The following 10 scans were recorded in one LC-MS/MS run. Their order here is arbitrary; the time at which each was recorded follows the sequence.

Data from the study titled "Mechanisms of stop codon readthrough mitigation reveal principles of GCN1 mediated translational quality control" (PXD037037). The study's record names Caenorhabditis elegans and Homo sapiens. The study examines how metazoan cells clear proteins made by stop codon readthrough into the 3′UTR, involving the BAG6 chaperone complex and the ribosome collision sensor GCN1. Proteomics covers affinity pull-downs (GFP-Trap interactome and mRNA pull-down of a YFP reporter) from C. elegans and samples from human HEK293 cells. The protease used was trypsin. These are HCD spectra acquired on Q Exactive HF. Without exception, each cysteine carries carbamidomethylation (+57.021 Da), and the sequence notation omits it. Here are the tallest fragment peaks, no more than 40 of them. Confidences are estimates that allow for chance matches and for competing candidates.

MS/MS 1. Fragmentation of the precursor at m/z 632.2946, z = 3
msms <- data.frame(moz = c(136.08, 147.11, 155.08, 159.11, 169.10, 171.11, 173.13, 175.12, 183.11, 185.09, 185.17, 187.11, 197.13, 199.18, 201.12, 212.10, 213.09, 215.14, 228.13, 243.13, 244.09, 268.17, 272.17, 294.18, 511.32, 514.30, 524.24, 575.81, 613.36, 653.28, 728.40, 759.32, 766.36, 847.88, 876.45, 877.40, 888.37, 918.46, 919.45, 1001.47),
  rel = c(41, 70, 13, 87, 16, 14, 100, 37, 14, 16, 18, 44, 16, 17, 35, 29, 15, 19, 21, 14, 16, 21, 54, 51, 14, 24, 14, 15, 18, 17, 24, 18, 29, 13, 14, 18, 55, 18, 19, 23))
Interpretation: SIDDRGDEIQLEDDFK
Confidence: high
Fragment ions: 147.11: y1, 173.13: a2, 183.11: b2-H2O, 201.12: b2, 215.14: EI-CO internal, 243.13: EI internal, 294.18: y2, 524.24: y4, 653.28: y5, 759.32: b7, 766.36: y6, 847.88: y14++, 877.40: y7-NH3, 888.37: b8, 1001.47: b9
Elution time: 98.8 minutes

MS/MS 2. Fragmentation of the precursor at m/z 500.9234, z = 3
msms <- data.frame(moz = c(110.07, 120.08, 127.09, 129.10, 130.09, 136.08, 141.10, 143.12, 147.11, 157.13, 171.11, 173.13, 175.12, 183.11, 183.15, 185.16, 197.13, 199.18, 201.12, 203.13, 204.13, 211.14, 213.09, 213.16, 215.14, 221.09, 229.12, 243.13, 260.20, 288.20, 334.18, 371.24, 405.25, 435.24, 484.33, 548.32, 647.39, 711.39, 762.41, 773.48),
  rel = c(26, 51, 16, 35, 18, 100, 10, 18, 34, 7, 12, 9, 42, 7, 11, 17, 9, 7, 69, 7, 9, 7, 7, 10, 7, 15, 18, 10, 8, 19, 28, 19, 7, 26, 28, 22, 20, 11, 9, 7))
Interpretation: YGIVNQDYIM(ox)LR
Confidence: high
Fragment ions: 136.08: Y immonium, 175.12: y1, 221.09: b2, 288.20: y2, 334.18: b3, 371.24: y3-CH4SO, 435.24: y3, 484.33: y4-CH4SO, 548.32: y4, 647.39: y5-CH4SO, 711.39: y5, 762.41: y6-CH4SO
Elution time: 117.9 minutes

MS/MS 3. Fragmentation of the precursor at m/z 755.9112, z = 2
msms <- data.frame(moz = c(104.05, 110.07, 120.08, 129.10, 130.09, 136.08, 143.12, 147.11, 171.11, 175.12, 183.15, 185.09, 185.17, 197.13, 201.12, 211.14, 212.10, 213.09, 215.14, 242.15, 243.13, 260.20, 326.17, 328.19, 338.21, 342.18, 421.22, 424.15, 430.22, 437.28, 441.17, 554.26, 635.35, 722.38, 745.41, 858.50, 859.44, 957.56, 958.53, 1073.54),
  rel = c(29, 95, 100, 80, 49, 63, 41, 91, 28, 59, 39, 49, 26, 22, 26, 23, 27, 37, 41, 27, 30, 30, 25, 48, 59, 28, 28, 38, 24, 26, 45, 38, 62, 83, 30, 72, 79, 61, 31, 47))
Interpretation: DPNNLVIQEDLLK
Confidence: high
Fragment ions: 129.10: y1-H2O, 130.09: y1-NH3, 147.11: y1, 185.09: a2, 213.09: b2, 260.20: y2, 342.18: NNL internal, 424.15: b4-NH3, 441.17: b4, 554.26: b5, 745.41: y6, 858.50: y7, 957.56: y8
Elution time: 129.2 minutes

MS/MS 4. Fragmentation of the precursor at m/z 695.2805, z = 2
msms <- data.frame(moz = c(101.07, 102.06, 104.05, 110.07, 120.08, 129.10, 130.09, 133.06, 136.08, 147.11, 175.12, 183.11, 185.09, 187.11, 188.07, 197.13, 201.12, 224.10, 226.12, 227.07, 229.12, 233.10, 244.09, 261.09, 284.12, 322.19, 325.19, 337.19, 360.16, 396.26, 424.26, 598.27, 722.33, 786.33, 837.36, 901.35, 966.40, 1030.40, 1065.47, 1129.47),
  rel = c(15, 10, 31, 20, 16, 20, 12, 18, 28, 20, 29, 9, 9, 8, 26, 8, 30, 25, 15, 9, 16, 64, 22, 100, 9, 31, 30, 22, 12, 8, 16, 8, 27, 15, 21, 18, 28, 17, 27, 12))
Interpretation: MEVEDGMM(ox)EFR
Confidence: fairly high
Fragment ions: 102.06: E immonium, 104.05: M immonium, 120.08: F immonium, 175.12: y1, 201.12: EV-CO internal, 229.12: EV internal, 233.10: a2, 261.09: b2, 322.19: y2, 360.16: b3, 598.27: y4, 722.33: y6-CH4SO, 786.33: y6, 837.36: y7-CH4SO, 901.35: y7, 966.40: y8-CH4SO, 1030.40: y8, 1065.47: y9-CH4SO, 1129.47: y9
Elution time: 87.3 minutes

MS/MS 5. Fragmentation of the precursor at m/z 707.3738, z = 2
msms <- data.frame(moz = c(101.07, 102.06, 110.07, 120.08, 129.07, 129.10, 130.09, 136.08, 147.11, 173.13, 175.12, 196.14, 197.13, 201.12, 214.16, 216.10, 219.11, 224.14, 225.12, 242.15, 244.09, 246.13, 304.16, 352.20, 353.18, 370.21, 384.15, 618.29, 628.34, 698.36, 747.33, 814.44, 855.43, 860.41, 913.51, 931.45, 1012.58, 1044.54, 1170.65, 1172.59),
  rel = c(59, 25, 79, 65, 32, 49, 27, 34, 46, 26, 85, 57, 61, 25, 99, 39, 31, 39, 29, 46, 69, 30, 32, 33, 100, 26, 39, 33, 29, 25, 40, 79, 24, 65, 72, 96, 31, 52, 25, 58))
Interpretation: QIQLALENAEER
Confidence: high
Fragment ions: 101.07: a1, 102.06: E immonium, 175.12: y1, 214.16: a2, 216.10: EN-CO internal, 224.14: b2-H2O, 225.12: b2-NH3, 242.15: b2, 244.09: EN internal, 304.16: y2, 352.20: b3-H2O, 353.18: b3-NH3, 370.21: b3, 618.29: y5, 698.36: precursor-H2O++, 747.33: y6, 860.41: y7, 931.45: y8, 1044.54: y9, 1172.59: y10
Elution time: 88.4 minutes

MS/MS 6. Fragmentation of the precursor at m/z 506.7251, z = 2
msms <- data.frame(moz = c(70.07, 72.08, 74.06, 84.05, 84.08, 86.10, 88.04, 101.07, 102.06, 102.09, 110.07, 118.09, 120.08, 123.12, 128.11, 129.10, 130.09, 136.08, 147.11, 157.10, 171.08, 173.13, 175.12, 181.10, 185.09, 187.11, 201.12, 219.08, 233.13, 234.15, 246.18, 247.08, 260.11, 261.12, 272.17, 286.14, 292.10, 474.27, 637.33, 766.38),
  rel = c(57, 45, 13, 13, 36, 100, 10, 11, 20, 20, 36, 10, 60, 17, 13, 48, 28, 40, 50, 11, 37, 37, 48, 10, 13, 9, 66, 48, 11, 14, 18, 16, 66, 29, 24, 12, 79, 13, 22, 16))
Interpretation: DMEYALDR
Confidence: high
Fragment ions: 84.05: E-H2O immonium, 86.10: L/I immonium, 88.04: a1, 102.06: E immonium, 136.08: Y immonium, 175.12: y1, 219.08: a2, 247.08: b2, 474.27: y4, 637.33: y5, 766.38: y6
Elution time: 65.5 minutes

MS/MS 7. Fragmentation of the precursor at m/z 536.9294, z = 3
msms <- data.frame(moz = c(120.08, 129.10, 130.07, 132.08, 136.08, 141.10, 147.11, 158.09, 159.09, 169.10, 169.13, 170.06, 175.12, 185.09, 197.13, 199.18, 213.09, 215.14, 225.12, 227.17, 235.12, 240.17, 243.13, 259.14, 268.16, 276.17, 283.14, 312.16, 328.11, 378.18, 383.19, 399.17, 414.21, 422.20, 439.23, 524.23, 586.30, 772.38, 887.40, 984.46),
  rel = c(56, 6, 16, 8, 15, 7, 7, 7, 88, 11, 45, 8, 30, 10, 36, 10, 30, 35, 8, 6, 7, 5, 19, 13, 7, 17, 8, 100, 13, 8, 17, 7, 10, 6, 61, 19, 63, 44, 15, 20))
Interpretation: ELAPVDPDWFYTR
Confidence: high
Fragment ions: 120.08: F immonium, 136.08: Y immonium, 141.10: AP-CO internal, 158.09: y1-NH3, 159.09: W immonium, 169.10: AP internal, 169.13: PV-CO internal, 175.12: y1, 185.09: DP-CO internal, 197.13: PV internal, 213.09: DP internal, 215.14: a2, 225.12: b2-H2O, 243.13: b2, 259.14: y2-NH3, 268.16: APV internal, 276.17: y2, 312.16: PVD internal, 328.11: DPD internal, 378.18: y5-NH3++, 383.19: APVD internal, 399.17: PDW internal, 422.20: y3-NH3, 439.23: y3, 524.23: PVDPD internal, 586.30: y4, 772.38: y5, 887.40: y6, 984.46: y7
Elution time: 141.2 minutes

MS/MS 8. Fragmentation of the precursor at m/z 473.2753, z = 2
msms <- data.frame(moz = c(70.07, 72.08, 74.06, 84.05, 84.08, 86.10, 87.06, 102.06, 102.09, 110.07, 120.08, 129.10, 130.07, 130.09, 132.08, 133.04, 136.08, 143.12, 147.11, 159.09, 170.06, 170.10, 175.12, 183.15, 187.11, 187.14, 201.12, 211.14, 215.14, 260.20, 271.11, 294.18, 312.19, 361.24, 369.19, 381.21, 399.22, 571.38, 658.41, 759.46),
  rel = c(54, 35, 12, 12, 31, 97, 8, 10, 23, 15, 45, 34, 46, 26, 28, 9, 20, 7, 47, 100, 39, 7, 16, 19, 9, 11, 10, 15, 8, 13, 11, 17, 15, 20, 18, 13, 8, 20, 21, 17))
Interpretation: WTSPLTIK
Confidence: high
Fragment ions: 70.07: P immonium, 74.06: T immonium, 84.08: K-NH3 immonium, 86.10: L/I immonium, 129.10: y1-H2O, 130.09: y1-NH3, 147.11: y1, 159.09: W immonium, 183.15: PL-CO internal, 187.14: LT-CO internal, 211.14: PL internal, 215.14: LT internal, 260.20: y2, 294.18: PLT-H2O internal, 312.19: PLT internal, 361.24: y3, 399.22: TSPL internal, 571.38: y5, 658.41: y6, 759.46: y7
Elution time: 97.5 minutes

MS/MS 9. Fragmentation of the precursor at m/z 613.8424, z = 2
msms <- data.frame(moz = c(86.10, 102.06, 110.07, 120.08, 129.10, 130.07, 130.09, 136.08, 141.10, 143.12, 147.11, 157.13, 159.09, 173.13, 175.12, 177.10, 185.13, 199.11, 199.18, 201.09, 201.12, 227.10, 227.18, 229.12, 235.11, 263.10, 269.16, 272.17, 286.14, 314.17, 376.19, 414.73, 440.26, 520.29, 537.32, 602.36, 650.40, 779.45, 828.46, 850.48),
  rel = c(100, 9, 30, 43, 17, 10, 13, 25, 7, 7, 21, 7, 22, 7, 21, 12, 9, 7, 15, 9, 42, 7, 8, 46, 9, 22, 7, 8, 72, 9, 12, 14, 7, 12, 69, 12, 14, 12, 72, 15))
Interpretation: DLGLPESIVQR
Confidence: high
Fragment ions: 86.10: L/I immonium, 102.06: E immonium, 175.12: y1, 199.11: PE-CO internal, 201.12: a2, 227.10: PE internal, 229.12: b2, 286.14: b3, 414.73: y7++, 602.36: y5, 828.46: y7
Elution time: 118.1 minutes

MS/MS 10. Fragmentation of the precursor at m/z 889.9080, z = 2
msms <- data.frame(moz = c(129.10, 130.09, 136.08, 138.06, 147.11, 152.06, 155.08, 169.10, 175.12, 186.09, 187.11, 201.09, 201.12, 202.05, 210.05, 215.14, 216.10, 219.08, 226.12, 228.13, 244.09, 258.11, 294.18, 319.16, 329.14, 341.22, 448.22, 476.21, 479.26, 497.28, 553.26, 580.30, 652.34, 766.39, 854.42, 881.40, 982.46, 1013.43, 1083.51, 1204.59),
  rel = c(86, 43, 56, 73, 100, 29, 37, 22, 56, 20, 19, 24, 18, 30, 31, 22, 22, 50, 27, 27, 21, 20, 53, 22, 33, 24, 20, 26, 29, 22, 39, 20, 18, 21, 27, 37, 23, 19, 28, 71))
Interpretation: DDITNHTTDWTGQFK
Confidence: high
Fragment ions: 129.10: y1-H2O, 130.09: y1-NH3, 147.11: y1, 294.18: y2, 479.26: y4, 580.30: y5, 766.39: y6, 982.46: y8, 1013.43: b9, 1083.51: y9
Elution time: 92.9 minutes